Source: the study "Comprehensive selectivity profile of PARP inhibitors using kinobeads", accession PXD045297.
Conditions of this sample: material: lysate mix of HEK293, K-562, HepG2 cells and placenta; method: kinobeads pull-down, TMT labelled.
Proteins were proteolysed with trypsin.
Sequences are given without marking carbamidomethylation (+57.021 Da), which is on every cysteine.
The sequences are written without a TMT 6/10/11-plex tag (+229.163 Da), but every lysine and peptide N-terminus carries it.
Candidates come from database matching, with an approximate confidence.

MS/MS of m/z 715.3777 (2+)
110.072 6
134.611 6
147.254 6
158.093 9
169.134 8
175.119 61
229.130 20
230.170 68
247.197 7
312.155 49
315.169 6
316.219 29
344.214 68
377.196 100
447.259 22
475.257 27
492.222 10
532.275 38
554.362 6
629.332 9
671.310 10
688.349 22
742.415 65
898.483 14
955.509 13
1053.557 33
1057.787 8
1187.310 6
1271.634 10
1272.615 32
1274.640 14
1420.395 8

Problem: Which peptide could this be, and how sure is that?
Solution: {"NMGPLPVDMAR": 0.99}

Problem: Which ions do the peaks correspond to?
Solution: 158.093: y1-NH3, 175.119: y1, 229.130: y2-NH3, 230.170: whole tag, 312.155: internal PVD, 316.219: a1, 344.214: b1, 377.196: y3, 447.259: a2, 475.257: b2, 492.222: y4, 532.275: b3, 629.332: b4, 671.310: y6-NH3, 688.349: y6, 742.415: b5, 898.483: y8, 955.509: y9, 1053.557: b8

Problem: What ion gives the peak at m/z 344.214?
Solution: Peak m/z 344.214 -> b1: the first residue (N), charge 1+.